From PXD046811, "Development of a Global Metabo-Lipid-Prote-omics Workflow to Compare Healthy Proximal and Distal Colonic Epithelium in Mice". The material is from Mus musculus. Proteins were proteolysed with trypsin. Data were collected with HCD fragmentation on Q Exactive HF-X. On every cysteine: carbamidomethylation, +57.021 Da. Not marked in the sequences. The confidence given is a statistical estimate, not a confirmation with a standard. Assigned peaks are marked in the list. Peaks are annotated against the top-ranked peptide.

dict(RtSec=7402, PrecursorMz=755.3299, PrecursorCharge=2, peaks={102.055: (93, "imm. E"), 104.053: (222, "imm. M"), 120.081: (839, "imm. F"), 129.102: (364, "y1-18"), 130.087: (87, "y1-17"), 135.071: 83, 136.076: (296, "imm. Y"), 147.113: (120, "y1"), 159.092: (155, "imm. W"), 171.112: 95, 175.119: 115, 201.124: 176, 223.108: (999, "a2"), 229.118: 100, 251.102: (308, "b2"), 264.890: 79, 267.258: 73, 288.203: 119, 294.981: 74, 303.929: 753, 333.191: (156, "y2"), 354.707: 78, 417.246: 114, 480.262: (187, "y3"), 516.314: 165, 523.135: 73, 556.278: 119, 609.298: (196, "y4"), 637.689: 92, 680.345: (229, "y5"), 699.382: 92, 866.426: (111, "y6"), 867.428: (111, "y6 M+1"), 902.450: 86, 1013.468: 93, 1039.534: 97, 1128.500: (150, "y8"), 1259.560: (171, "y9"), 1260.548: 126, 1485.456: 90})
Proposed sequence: SYMDFWAEFWK
Conf.: very strong, 99%
Runners-up: none
Molecular formula: C75H92N14O18S | Precursor mass error: +1.2 ppm | Explained intensity: 62% | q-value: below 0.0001 | Source protein: Acetoacetyl-CoA synthetase (Aacs, Q9D2R0) | Protein positions: 57-67 | Protein's organism: Mus musculus | Precursor neutral mass: 1508.645 Da | Stretches of unproven order: S1-Y2, D4-F5